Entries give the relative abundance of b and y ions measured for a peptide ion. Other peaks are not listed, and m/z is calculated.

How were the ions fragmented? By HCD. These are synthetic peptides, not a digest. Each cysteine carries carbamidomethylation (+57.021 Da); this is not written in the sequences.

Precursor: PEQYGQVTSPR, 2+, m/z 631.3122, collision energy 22
(227.103 m/z, 69) (b2),(272.172 m/z, 24) (y2),(355.161 m/z, 79) (b3),(359.204 m/z, 40) (y3),
(460.251 m/z, 43) (y4),(518.225 m/z, 21) (b4),(518.265 m/z, 26) (y9++),(559.320 m/z, 36) (y5),
(575.246 m/z, 8) (b5),(582.786 m/z, 12) (y10++),(687.378 m/z, 19) (y6),(703.305 m/z, 20) (b6),
(744.400 m/z, 88) (y7),(802.373 m/z, 24) (b7),(903.421 m/z, 26) (b8),(907.463 m/z, 90) (y8),
(990.453 m/z, 13) (b9),(1035.522 m/z, 100) (y9),(1164.564 m/z, 16) (y10)

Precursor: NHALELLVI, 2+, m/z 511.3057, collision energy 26
(132.102 m/z, 20) (y1),(231.170 m/z, 25) (y2),(252.109 m/z, 2) (b2),(323.146 m/z, 4) (b3),
(339.682 m/z, 4) (b6++),(396.224 m/z, 12) (b7++),(436.230 m/z, 4) (b4),(445.758 m/z, 3) (b8++),
(565.273 m/z, 12) (b5),(678.357 m/z, 63) (b6),(791.441 m/z, 100) (b7),(890.509 m/z, 20) (b8)

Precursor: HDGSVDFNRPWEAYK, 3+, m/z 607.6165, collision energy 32
(147.113 m/z, 64) (y1),(253.093 m/z, 95) (b2),(310.115 m/z, 4) (b3),(310.176 m/z, 45) (y2),
(381.213 m/z, 26) (y3),(397.147 m/z, 8) (b4),(397.198 m/z, 2) (y6++),(496.215 m/z, 8) (b5),
(510.256 m/z, 6) (y4),(514.731 m/z, 13) (b9++),(563.257 m/z, 4) (b10++),(605.804 m/z, 48) (y9++),
(611.242 m/z, 36) (b6),(656.297 m/z, 22) (b11++),(663.317 m/z, 7) (y10++),(696.335 m/z, 2) (y5),
(712.852 m/z, 7) (y11++),(720.818 m/z, 87) (b12++),(756.337 m/z, 100) (b13++),(758.310 m/z, 2) (b7),
(784.878 m/z, 58) (y13++),(793.388 m/z, 15) (y6),(837.868 m/z, 20) (b14++),(842.392 m/z, 71) (y14++),
(872.353 m/z, 2) (b8),(949.489 m/z, 1) (y7),(1028.454 m/z, 3) (b9),(1063.532 m/z, 4) (y8),
(1210.600 m/z, 4) (y9),(1325.627 m/z, 7) (y10),(1440.629 m/z, 3) (b12),(1511.666 m/z, 3) (b13)

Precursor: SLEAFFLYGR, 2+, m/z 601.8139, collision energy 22
(175.119 m/z, 5) (y1),(201.123 m/z, 96) (b2),(232.140 m/z, 28) (y2),(328.182 m/z, 1) (y5++),
(330.166 m/z, 51) (b3),(395.204 m/z, 46) (y3),(401.203 m/z, 42) (b4),(401.716 m/z, 3) (y6++),
(501.756 m/z, 22) (y8++),(508.288 m/z, 47) (y4),(548.271 m/z, 21) (b5),(558.298 m/z, 5) (y9++),
(655.356 m/z, 93) (y5),(695.340 m/z, 10) (b6),(802.425 m/z, 89) (y6),(808.424 m/z, 8) (b7),
(873.462 m/z, 81) (y7),(971.487 m/z, 4) (b8),(1002.504 m/z, 100) (y8),(1028.509 m/z, 2) (b9)

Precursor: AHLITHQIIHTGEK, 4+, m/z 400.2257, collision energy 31
(147.113 m/z, 46) (y1),(167.092 m/z, 2) (y3++),(209.103 m/z, 100) (b2),(217.616 m/z, 3) (y4++),
(276.155 m/z, 12) (y2),(286.145 m/z, 13) (y5++),(322.187 m/z, 34) (b3),(333.177 m/z, 28) (y3),
(342.687 m/z, 3) (y6++),(343.206 m/z, 3) (b9+++),(354.861 m/z, 9) (y9+++),(388.544 m/z, 10) (y10+++),
(388.893 m/z, 3) (b10+++),(401.222 m/z, 44) (b7++),(426.238 m/z, 2) (y11+++),(434.225 m/z, 51) (y4),
(435.271 m/z, 5) (b4),(457.764 m/z, 15) (b8++),(463.933 m/z, 7) (y12+++),(531.788 m/z, 14) (y9++),
(536.319 m/z, 8) (b5),(571.283 m/z, 30) (y5),(582.312 m/z, 16) (y10++),(673.378 m/z, 3) (b6),
(684.367 m/z, 16) (y6),(797.452 m/z, 10) (y7),(925.510 m/z, 12) (y8)

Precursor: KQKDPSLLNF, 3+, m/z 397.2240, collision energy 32
(166.086 m/z, 100) (y1),(250.645 m/z, 2) (b4++),(257.161 m/z, 9) (b2),(280.129 m/z, 4) (y2),
(299.171 m/z, 6) (b5++),(342.687 m/z, 25) (b6++),(399.229 m/z, 71) (b7++),(455.771 m/z, 7) (b8++),
(500.283 m/z, 26) (b4),(512.793 m/z, 3) (b9++),(684.367 m/z, 27) (b6),(797.452 m/z, 45) (b7),
(910.536 m/z, 5) (b8)

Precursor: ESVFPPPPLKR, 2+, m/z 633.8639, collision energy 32
(175.119 m/z, 6) (y1),(217.082 m/z, 6) (b2),(305.705 m/z, 7) (y5++),(316.150 m/z, 17) (b3),
(354.232 m/z, 14) (y6++),(402.758 m/z, 60) (y7++),(463.219 m/z, 3) (b4),(476.292 m/z, 5) (y8++),
(513.351 m/z, 2) (y4),(560.271 m/z, 1) (b5),(569.343 m/z, 2) (y10++),(610.404 m/z, 12) (y5),
(707.456 m/z, 36) (y6),(804.509 m/z, 100) (y7),(951.577 m/z, 12) (y8)

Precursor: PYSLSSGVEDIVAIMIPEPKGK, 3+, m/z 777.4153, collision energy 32
(147.113 m/z, 6) (y1),(204.134 m/z, 7) (y2),(261.123 m/z, 12) (b2),(328.192 m/z, 7) (y6++),
(348.155 m/z, 12) (b3),(384.734 m/z, 3) (y7++),(429.282 m/z, 44) (y4),(450.255 m/z, 1) (y8++),
(461.239 m/z, 6) (b4),(506.797 m/z, 2) (y9++),(542.315 m/z, 3) (y10++),(548.271 m/z, 5) (b5),
(558.325 m/z, 3) (y5),(591.849 m/z, 2) (y11++),(635.304 m/z, 2) (b6),(655.377 m/z, 100) (y6),
(692.325 m/z, 2) (b7),(768.461 m/z, 26) (y7),(770.426 m/z, 3) (y14++),(791.393 m/z, 10) (b8),
(891.987 m/z, 3) (y17++),(899.502 m/z, 39) (y8),(920.436 m/z, 5) (b9),(935.503 m/z, 6) (y18++),
(1012.586 m/z, 16) (y9),(1035.463 m/z, 31) (b10),(1083.623 m/z, 24) (y10),(1148.547 m/z, 15) (b11),
(1182.692 m/z, 9) (y11),(1247.615 m/z, 4) (b12),(1318.652 m/z, 13) (b13)

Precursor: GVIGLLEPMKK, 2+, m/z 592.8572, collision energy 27
(147.113 m/z, 41) (y1),(157.097 m/z, 16) (b2),(270.181 m/z, 17) (b3),(327.203 m/z, 30) (b4),
(440.287 m/z, 15) (b5),(458.270 m/z, 19) (y8++),(503.301 m/z, 35) (y4),(514.812 m/z, 95) (y9++),
(553.371 m/z, 9) (b6),(632.344 m/z, 24) (y5),(745.428 m/z, 53) (y6),(858.512 m/z, 22) (y7),
(915.533 m/z, 100) (y8),(1028.617 m/z, 35) (y9)